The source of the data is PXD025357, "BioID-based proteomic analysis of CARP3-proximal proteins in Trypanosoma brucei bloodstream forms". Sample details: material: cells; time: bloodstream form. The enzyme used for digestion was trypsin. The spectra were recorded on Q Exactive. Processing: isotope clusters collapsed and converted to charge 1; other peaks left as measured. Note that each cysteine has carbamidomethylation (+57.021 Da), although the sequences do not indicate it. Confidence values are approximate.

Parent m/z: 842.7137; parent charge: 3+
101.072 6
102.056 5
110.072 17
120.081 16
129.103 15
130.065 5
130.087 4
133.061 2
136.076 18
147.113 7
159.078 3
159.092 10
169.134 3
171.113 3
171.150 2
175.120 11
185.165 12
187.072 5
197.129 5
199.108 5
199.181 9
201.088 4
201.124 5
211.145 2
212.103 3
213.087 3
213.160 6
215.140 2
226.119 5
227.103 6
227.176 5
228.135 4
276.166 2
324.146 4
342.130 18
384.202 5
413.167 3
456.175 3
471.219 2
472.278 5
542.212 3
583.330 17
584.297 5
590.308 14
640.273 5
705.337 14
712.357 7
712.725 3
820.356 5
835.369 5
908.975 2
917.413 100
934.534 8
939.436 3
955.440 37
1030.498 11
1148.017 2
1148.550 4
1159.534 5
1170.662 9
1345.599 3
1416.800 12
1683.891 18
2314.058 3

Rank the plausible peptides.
{"HWFLQENPEDAELPDDWQTR": 0.99}

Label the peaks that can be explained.
175.120: y1
276.166: y2
590.308: y4
705.337: y5
820.356: y6
917.413: y7
1030.498: y8
1159.534: y9
1345.599: y11
324.146: b2
471.219: b3
584.297: b4
712.357: b5
955.440: b7
227.103: b3-H2O²⁺
640.273: b10-NH3²⁺
159.078: int DA-CO
187.072: int DA
201.088: int AE
211.145: int LP
212.103: int NP
213.087: int PD
342.130: int PED
413.167: int PEDA
456.175: int NPED
542.212: int PEDAE
101.072: immonium Q
102.056: immonium E
110.072: immonium H
120.081: immonium F
159.092: immonium W